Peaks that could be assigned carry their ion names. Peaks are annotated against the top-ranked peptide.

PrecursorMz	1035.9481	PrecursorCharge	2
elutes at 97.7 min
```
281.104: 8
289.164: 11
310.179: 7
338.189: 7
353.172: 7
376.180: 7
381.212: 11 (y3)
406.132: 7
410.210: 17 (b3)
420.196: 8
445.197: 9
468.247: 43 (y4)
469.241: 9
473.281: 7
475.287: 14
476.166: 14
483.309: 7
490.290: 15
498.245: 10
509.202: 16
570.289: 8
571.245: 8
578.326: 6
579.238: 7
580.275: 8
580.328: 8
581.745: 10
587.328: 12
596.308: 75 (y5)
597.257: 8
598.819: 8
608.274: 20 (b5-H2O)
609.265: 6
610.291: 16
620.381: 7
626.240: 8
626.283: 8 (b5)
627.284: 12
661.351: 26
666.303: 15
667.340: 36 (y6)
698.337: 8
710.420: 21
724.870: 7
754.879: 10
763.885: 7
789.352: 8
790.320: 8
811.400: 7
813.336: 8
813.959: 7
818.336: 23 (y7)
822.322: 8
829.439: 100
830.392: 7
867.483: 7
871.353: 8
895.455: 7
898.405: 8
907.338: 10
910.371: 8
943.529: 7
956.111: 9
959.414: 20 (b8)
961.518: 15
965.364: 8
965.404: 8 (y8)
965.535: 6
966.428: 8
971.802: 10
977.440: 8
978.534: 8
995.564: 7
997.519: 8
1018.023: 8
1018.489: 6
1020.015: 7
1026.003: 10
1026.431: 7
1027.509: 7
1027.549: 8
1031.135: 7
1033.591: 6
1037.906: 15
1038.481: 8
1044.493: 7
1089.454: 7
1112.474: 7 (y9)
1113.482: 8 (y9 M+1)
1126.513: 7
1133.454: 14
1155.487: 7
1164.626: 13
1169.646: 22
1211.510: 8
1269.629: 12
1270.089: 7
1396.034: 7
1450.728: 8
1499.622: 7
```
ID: YFVSEGFEFFC(triox)AQSFSK
ID confidence: 90%
Calculated monoisotopic mass: 2069.8717 Da; Mass error: +4.8 ppm; Matched intensity: 24%; Bond coverage: 9 of 16; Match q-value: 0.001; Taxon: Homo sapiens; Precursor neutral mass: 2069.882 Da; Order not fixed by the main ion series: Y1-V3, S4-E5, G6-E8, F15-K17

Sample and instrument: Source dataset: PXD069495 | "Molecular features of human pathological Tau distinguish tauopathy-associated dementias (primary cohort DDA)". Sample species: Homo sapiens. Sample details: material: cerebral cortex; clinical group: chronic traumatic encephalopathy; extract: sarkosyl-insoluble fraction. Cleavage enzyme: trypsin. Spectra were acquired on timsTOF Pro.